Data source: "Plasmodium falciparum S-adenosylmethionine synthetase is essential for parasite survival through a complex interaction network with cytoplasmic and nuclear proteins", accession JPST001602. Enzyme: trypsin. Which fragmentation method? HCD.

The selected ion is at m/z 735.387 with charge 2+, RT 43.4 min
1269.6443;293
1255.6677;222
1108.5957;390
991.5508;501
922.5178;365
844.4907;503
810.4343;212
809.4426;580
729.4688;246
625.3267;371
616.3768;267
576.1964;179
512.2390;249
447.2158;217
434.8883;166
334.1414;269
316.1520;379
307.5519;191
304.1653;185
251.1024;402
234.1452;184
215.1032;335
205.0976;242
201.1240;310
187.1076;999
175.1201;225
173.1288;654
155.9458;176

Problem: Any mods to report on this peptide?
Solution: No, none.

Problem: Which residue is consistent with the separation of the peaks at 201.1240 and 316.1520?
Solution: A gap of 115.0280 fits aspartate (D), residue mass 115.0269.

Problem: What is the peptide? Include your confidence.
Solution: SLDYFDILNTIR
ID confidence: high, 99%

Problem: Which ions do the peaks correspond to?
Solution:
173.1288,a2
175.1201,y1
201.1240,b2
316.1520,b3
616.3768,y5
729.4688,y6
844.4907,y7
991.5508,y8
1269.6443,y10

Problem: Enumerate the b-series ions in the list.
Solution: b2 and b3.

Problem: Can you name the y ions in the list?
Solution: y1, y5, y6, y7, y8 and y10.

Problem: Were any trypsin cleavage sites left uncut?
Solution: No missed sites.

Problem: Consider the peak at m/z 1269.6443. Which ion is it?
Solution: Assignment for m/z 1269.6443: y10, i.e. the last 10 residues (DYFDILNTIR), charge 1+.